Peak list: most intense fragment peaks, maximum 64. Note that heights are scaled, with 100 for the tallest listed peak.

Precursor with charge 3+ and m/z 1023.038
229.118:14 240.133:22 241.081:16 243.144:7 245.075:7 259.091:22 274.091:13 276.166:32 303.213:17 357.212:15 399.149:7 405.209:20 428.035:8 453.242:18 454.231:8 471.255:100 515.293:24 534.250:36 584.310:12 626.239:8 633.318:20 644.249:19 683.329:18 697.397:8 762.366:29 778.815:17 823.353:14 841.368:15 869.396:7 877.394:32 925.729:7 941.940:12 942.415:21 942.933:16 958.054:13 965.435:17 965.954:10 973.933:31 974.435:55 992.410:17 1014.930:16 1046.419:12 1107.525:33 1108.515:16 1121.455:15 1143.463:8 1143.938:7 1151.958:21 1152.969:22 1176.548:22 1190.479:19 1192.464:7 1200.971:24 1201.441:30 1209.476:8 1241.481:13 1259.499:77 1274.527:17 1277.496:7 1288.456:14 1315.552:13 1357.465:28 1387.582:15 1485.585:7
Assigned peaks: -
Sequence: no reliable match

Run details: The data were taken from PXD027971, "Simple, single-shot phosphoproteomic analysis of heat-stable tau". Species listed for the study: Macaca mulatta and Rattus norvegicus. Experimental condition: material: dorsolateral prefrontal cortex; time: 28.6 years of age; age group: aged; extract: heat-stable fraction, TiO2 phosphopeptide enrichment. Protein digestion was performed with trypsin. What were the spectra measured on? Q Exactive.